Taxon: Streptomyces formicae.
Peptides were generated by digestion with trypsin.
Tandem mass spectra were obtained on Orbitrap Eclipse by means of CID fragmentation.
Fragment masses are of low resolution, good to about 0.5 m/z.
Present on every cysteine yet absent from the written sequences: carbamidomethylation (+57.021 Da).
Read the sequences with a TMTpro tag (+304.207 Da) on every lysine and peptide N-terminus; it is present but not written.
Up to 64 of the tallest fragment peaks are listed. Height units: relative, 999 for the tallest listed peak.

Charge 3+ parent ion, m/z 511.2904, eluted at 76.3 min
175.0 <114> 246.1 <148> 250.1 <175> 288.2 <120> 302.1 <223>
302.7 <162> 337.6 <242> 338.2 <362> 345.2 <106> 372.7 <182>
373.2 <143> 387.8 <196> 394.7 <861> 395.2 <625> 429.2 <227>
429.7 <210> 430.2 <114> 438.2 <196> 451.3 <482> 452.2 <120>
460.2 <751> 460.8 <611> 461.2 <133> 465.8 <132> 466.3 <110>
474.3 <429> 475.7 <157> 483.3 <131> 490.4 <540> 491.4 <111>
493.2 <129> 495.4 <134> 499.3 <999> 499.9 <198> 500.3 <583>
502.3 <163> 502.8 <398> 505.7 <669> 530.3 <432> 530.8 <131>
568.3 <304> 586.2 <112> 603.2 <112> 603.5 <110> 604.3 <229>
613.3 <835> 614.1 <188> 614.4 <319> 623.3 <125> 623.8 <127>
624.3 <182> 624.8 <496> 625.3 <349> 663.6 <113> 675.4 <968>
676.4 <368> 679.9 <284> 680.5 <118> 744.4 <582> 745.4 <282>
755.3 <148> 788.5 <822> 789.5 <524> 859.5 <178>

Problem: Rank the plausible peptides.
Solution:
- ADLALMNPGGIR, 0.99

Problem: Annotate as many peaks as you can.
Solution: y1+ = 175.0, y5++ = 250.1, y2+ = 288.2, y3+ = 345.2, y7++ = 372.7, y8++ = 429.2, b6-H2O++ = 451.3, b6++ = 460.2, y5+ = 499.3, b3+ = 604.3, y6+ = 613.3, b10++ = 623.3, b4+ = 675.4, b4+ M+1 = 676.4, y7+ = 744.4, y7+ M+1 = 745.4, b5+ = 788.5, b5+ M+1 = 789.5

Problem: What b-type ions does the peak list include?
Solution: b3, b4, b5, b6 and b10.

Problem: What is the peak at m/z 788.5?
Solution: At m/z 788.5: b5+, corresponding to the first 5 residues (ADLAL), charge 1+.